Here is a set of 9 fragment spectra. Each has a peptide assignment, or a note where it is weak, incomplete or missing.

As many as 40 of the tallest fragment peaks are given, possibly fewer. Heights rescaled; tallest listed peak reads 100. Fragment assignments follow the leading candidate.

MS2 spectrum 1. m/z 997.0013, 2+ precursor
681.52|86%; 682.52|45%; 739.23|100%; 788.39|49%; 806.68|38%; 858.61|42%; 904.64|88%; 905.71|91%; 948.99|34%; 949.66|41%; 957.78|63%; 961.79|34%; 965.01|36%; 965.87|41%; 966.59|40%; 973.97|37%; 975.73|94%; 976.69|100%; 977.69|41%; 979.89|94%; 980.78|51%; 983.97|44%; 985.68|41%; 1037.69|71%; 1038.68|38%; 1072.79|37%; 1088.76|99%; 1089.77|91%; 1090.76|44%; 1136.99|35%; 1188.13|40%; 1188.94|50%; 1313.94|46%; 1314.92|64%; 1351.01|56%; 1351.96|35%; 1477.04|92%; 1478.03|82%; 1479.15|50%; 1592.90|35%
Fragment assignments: 904.64 -> y9 | 975.73 -> y10 +A | 1088.76 -> y11 +L | 1351.01 -> y13 +YV | 806.68 -> b7 | 905.71 -> b8 +V | 1351.96 -> y13 M+1
Sequences that fit:
1) ESVAQQYVLASSVEQAAGR (very likely)
Modified residues: none

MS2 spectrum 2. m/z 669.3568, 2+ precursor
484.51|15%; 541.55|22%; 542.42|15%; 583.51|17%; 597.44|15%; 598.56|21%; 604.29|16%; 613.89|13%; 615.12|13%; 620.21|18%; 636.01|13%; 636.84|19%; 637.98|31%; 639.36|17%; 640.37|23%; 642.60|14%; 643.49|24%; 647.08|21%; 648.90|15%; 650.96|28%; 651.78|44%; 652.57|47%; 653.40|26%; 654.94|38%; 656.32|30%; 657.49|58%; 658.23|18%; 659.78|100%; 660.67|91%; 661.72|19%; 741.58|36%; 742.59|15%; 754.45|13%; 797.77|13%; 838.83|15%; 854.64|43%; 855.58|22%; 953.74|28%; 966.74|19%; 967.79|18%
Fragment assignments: 541.55 -> y4 | 741.58 -> y6 +AE | 854.64 -> y7 +L | 953.74 -> y8 +V | 598.56 -> y10(2+) +LE | 484.51 -> b5 | 597.44 -> b6 +L | 797.77 -> b8 +AE | 742.59 -> y6 M+1 | 855.58 -> y7 M+1
Sequences that fit:
1) AALEVLAEHQEK (very likely)
Modified residues: none
Taxon: Selaginella moellendorffii

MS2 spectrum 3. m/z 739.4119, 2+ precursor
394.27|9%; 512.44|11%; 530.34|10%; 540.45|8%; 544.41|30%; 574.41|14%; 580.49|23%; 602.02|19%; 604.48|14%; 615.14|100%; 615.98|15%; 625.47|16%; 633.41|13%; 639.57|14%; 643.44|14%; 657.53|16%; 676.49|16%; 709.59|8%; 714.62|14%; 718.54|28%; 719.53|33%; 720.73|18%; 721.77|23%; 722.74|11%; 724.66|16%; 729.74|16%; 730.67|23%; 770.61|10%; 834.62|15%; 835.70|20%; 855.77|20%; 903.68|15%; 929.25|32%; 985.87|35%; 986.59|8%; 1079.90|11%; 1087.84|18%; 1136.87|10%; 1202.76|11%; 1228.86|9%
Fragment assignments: 639.57 -> y6 | 835.70 -> y8 +VP | 1079.90 -> y10 +PF | 540.45 -> y10(2+) | 1136.87 -> y11 +G | 633.41 -> y12(2+) +E | 643.44 -> b6 | 719.53 -> y7-NH3 | 625.47 -> b6-H2O | 724.66 -> b7-H2O | 730.67 -> precursor-H2O(2+)
Sequences that fit:
1) LVEGPFVPPQAPAR (very likely)
Modified residues: none

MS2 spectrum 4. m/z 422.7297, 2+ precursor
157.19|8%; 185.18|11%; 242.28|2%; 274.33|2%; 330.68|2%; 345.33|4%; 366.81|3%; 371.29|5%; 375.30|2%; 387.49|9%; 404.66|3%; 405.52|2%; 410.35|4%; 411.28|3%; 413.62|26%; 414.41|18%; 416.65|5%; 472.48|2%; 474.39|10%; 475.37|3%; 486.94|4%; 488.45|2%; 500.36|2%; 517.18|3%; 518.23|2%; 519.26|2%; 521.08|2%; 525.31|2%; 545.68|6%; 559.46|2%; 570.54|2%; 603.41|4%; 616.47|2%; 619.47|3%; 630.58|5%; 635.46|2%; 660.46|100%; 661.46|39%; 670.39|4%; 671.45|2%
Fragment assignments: 345.33 -> y3 +AVR | 474.39 -> y4 +E | 603.41 -> y5 +E | 660.46 -> y6 +G | 387.49 -> y7(2+) +L | 185.18 -> b2 +AL | 242.28 -> b3 +G | 371.29 -> b4 +E | 500.36 -> b5 +E | 670.39 -> b7 +AV | 157.19 -> a2 or y1-H2O | 413.62 -> precursor-H2O(2+) | 475.37 -> y4 M+1 | 661.46 -> y6 M+1 | 671.45 -> b7 M+1
Sequences that fit:
1) ALGEEAVR (near certain)
Modified residues: none

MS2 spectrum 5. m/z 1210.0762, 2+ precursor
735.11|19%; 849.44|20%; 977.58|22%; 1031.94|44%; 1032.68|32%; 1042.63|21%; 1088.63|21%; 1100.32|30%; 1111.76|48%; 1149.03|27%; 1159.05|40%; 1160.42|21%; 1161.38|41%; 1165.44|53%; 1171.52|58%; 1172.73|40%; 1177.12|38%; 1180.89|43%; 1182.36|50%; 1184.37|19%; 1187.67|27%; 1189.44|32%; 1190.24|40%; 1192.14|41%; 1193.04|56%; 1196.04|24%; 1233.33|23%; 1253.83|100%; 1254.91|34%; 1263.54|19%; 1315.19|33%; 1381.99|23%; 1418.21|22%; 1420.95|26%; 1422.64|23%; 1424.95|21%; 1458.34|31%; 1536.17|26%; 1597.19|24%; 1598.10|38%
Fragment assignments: 1253.83 -> y13 | 1263.54 -> b12 | 1254.91 -> y13 M+1
Sequences that fit:
1) QIFSEFAGGTKPAESGYSGSGDVK (toss-up)

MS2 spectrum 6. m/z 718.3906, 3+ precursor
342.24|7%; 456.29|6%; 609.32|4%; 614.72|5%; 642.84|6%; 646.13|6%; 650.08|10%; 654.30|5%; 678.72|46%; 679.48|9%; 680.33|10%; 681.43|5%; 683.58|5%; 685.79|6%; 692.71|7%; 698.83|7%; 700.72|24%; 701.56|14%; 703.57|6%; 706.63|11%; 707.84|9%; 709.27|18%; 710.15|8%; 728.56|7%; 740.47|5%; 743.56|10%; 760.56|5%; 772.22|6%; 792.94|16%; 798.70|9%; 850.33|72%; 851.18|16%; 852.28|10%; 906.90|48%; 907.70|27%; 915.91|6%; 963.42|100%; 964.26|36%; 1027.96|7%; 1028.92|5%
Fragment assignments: 650.08 -> y11(2+) | 678.72 -> y12(2+) +G | 850.33 -> y15(2+) +DEV | 906.90 -> y16(2+) +L | 963.42 -> y17(2+) +L | 342.24 -> b3 +VEL | 609.32 -> b11(2+)
Sequences that fit:
1) VELLDEVGAQYLDHLILGR (very likely)
Modified residues: none

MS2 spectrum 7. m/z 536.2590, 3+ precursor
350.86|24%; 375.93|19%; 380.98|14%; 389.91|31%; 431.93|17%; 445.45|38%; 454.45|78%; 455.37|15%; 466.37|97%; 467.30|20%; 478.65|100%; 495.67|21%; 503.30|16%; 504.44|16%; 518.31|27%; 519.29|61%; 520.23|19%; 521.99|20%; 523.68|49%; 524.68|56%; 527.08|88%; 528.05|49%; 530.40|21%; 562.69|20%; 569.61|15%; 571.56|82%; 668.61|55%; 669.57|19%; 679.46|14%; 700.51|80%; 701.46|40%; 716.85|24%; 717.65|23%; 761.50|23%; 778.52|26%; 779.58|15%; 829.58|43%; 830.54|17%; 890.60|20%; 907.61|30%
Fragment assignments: 466.37 -> y3 +YQR | 700.51 -> y5 +YA | 350.86 -> y5(2+) | 829.58 -> y6 +E | 679.46 -> b6 | 778.52 -> b7 +V | 389.91 -> b7(2+) | 907.61 -> b8 +E | 454.45 -> b8(2+) | 571.56 -> b10(2+) +YA | 716.85 -> b12(2+) +YQ | 761.50 -> b7-NH3 | 380.98 -> b7-H2O(2+) | 445.45 -> b8-H2O(2+) | 527.08 -> b9-H2O(2+) | 530.40 -> precursor-H2O(3+) | 467.30 -> y3 M+1 | 701.46 -> y5 M+1 | 779.58 -> b7 M+1 | 830.54 -> y6 M+1
Sequences that fit:
1) QGNHEIVEYAYQR (very likely)
Modified residues: none

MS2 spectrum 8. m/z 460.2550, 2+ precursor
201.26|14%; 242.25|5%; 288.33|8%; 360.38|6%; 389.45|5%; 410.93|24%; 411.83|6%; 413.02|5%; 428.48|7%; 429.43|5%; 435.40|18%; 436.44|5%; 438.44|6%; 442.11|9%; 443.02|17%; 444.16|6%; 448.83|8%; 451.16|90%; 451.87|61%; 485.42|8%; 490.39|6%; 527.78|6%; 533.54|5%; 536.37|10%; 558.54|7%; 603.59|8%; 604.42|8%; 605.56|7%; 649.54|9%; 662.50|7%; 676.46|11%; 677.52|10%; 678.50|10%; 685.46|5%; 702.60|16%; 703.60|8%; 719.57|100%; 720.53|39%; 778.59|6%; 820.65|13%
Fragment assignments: 435.40 -> y3 +LM(ox)R | 662.50 -> y6 +GGI | 719.57 -> y7 +G | 360.38 -> y7(2+) | 820.65 -> y8 +T | 410.93 -> y8(2+) | 201.26 -> b2 +VT | 485.42 -> b6 | 451.16 -> precursor-H2O(2+) | 436.44 -> y3 M+1 | 720.53 -> y7 M+1
Sequences that fit:
1) VTGGGILM(ox)R (near certain)
Modified residues: oxidation on M8

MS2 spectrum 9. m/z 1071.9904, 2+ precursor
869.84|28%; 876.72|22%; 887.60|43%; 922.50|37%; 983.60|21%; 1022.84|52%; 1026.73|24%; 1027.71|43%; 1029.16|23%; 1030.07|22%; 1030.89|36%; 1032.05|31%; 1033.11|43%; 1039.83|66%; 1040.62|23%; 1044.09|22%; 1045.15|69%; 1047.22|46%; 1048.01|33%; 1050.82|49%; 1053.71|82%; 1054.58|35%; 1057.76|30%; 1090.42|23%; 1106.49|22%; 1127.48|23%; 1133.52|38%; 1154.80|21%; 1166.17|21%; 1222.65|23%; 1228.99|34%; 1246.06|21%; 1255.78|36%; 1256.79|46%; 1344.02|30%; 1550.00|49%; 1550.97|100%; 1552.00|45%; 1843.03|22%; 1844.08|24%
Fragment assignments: 1256.79 -> y12 | 887.60 -> b8 | 1843.03 -> b17 | 1844.08 -> b17 M+1
Sequences that fit:
1) RWSPSGTDGSFDIYASDGPK (toss-up)

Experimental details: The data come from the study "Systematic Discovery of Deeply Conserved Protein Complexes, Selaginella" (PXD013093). This one is from Selaginella moellendorffii. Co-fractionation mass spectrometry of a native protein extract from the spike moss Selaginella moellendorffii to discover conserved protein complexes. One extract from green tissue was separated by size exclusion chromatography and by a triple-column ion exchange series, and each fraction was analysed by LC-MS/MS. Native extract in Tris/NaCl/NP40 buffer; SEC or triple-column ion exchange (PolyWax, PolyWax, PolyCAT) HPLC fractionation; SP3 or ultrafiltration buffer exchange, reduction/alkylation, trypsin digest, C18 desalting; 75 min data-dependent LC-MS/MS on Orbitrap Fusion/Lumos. Peptides were produced with trypsin as the protease. The instrument was Orbitrap Fusion Lumos. Fragments were measured at unit resolution, so match them within 0.5 m/z.